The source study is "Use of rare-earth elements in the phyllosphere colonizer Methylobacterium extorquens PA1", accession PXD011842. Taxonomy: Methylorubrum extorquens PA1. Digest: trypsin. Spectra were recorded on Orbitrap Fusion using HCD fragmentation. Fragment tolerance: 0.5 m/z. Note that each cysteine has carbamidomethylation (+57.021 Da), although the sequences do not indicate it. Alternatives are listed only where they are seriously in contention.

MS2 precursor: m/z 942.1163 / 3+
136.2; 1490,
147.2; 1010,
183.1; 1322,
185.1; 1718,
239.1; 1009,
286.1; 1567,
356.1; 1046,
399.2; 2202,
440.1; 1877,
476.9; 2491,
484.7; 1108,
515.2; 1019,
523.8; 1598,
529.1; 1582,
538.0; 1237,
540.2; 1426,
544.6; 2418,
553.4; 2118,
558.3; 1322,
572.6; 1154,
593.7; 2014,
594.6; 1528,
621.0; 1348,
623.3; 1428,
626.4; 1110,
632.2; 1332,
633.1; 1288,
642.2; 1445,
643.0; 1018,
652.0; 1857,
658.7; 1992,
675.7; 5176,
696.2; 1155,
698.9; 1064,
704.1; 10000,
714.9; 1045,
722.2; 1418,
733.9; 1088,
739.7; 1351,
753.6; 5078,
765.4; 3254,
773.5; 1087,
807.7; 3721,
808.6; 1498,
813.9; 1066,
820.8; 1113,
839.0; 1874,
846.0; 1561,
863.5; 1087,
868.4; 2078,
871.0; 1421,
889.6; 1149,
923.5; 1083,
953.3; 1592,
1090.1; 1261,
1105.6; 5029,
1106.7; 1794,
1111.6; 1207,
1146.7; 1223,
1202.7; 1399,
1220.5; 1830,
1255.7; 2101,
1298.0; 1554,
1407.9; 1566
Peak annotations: immonium Y 136.2 | b8^2 476.9 | y10^2 553.4 | b9^2 558.3 | b11^2 675.7 | b12^2 704.1 | b13^2 753.6 | y7 765.4 | y10 1105.6 | y10 13C 1106.7 | y11-H2O 1202.7 | y11 1220.5
First choice: IHFAHAQFYAYGVVDPENPMTGGFR
Confidence: very likely, 90%
Also possible: none
PTMs: none
Formula: C131H182N34O35S
Calculated mass: 2823.3228 Da
Mass error: +1.5 ppm
Organism: Methylorubrum extorquens
Neutral mass: 2823.327 Da
Order not shown by the fragments: I1-F8, A10-Y11, P16-N18, P19-R25